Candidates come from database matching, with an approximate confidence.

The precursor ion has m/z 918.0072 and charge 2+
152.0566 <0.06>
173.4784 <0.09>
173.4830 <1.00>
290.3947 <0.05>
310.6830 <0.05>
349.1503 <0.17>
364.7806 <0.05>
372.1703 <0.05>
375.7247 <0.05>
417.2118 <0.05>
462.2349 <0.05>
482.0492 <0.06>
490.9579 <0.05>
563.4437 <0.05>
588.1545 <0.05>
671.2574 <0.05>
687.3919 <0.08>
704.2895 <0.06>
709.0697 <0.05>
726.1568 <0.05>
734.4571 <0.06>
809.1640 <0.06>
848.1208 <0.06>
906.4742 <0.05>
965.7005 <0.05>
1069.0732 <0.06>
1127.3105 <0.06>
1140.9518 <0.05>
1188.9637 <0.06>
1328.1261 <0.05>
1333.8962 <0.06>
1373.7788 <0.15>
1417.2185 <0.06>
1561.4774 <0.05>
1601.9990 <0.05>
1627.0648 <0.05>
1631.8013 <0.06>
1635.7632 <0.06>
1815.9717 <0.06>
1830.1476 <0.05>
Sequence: QYGIPGVTFQLTQGVVK
Match confidence: 0.60
Measured neutral mass: 1834.000 Da
Labelled peaks: 349.1503 -> b3, 1373.7788 -> y13, 687.3919 -> y13²⁺, 462.2349 -> b4

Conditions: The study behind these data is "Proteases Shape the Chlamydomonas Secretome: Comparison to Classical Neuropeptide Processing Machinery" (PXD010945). Taxon: Chlamydomonas reinhardtii. Sample details: material: soluble secretome of mating gametes; extract: SDS-PAGE gel slice, tryptic digest. Protease used: trypsin. For these measurements the instrument was Orbitrap Fusion and fragmentation was done by HCD.